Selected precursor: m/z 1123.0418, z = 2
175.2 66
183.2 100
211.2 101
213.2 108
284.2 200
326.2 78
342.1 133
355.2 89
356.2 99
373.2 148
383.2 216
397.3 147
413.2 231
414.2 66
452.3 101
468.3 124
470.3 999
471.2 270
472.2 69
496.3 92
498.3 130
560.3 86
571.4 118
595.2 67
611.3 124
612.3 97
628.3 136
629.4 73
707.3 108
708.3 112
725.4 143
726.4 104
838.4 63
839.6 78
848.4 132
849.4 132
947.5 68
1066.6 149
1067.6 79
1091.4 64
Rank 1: IPDAVDNIC(+57.02)GEIVGYGTPPEK with an M+1 precursor
Estimated confidence: tentative
Other candidates: IPDAVDN(+0.98)IC(+57.02)GEIVGYGTPPEK, speculative
The extra dalton could be deamidation or an isotope peak.
Measured neutral mass: 2244.069 Da (M+1 peak)
Assignments for the first candidate: a2 = 183.2 | b2 = 211.2 | b3 = 326.2 | y3-H2O = 355.2 | y3-NH3 = 356.2 | y3 = 373.2 | b4 = 397.3 | y4-H2O = 452.3 | a5 = 468.3 | y4 = 470.3 | y4 iso1 = 471.2 | b5 = 496.3 | y5 = 571.4 | y11++ = 595.2 | b6 = 611.3 | y6 = 628.3 | y6 iso1 = 629.4 | b7-H2O = 707.3 | b7-NH3 = 708.3 | b7 = 725.4 | b8 = 838.4 | y8 = 848.4 | y9 = 947.5

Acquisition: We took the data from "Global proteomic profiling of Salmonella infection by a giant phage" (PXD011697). Organism(s): Salmonella phage SPN3US. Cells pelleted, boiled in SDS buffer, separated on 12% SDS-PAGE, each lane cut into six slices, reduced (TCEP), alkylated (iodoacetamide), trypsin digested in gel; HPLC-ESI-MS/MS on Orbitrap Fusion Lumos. Sample conditions: material: cells; medium: M9CA medium with glucose. The digesting enzyme was trypsin. Mass spectrometer used: Orbitrap Fusion Lumos. Fragment masses are of low resolution, good to about 0.5 m/z.